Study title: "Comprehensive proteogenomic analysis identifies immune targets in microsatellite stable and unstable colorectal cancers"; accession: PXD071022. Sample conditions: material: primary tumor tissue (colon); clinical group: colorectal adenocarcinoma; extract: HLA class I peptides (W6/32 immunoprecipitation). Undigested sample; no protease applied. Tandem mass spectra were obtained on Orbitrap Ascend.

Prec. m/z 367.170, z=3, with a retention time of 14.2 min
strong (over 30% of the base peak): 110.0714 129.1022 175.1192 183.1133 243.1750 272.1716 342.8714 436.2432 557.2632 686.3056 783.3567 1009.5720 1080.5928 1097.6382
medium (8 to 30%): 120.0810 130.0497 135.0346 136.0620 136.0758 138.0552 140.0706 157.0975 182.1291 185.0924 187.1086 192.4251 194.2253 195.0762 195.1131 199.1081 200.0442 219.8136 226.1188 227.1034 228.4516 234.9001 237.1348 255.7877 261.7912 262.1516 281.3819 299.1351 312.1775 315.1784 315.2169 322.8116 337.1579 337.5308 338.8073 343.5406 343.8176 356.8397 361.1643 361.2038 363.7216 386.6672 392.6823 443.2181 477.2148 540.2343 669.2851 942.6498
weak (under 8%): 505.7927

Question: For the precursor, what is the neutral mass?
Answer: The calculation (m/z − 1.00728) × 3 returns 1098.488 Da.

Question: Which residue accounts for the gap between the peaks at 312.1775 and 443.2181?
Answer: The gap is 131.0406, which matches methionine (M), residue mass 131.0405.

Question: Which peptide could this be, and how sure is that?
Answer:
- QTSPENMHR 0.99

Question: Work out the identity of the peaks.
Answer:
- y1, 175.1192
- y6, 783.3567
- y4, 557.2632
- imm. H, 110.0714
- y5, 686.3056
- b3-H2O, 299.1351
- y6+++, 261.7912
- y3, 443.2181
- y4-NH3, 540.2343
- y2, 312.1775
- y8-H2O++, 477.2148
- y5-NH3, 669.2851
- precursor-H2O+++, 361.1643